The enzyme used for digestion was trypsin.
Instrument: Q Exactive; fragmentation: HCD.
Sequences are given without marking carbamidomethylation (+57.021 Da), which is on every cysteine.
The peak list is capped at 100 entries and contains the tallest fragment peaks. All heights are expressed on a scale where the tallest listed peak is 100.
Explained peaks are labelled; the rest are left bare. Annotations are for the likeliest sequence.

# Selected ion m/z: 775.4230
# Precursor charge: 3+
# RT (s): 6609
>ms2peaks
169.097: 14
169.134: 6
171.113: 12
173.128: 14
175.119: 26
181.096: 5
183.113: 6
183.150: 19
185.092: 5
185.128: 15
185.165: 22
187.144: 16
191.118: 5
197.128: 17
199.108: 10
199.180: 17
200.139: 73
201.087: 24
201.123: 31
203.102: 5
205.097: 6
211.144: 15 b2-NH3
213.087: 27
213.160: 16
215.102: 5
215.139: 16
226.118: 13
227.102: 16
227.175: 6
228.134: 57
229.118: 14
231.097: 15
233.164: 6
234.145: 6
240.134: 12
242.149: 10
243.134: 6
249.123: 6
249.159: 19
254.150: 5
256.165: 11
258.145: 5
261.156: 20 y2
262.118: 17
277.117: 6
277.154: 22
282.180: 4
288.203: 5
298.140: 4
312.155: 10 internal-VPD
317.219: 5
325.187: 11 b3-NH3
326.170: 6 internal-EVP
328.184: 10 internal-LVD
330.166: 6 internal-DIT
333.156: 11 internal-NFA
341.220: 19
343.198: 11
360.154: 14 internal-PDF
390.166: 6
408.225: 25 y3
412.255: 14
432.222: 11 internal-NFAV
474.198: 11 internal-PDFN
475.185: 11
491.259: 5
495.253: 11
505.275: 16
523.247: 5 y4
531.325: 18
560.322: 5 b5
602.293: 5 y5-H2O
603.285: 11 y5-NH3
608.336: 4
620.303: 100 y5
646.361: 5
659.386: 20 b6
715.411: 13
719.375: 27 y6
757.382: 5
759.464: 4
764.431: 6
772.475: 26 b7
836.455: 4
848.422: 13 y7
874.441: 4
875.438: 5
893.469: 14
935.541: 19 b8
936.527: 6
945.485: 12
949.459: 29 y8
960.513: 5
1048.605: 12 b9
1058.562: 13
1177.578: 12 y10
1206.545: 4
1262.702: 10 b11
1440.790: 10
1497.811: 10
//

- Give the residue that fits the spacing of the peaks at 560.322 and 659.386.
  The interval measures 99.064 and matches valine (V), residue mass 99.068.

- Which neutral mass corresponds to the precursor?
  It is 2323.247 Da, since (m/z − 1.00728) × 3 gives that value.

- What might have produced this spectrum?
  VKNFAVIYLVDITEVPDFNK (prob. 99%)

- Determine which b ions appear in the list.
  b5, b6, b7, b8, b9 and b11.

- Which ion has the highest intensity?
  m/z 620.303 is assigned as y5, that is, the last 5 residues (PDFNK), charge 1+.

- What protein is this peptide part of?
  Thioredoxin-like protein 4A (TXNL4A, P83876), residues 52 to 71.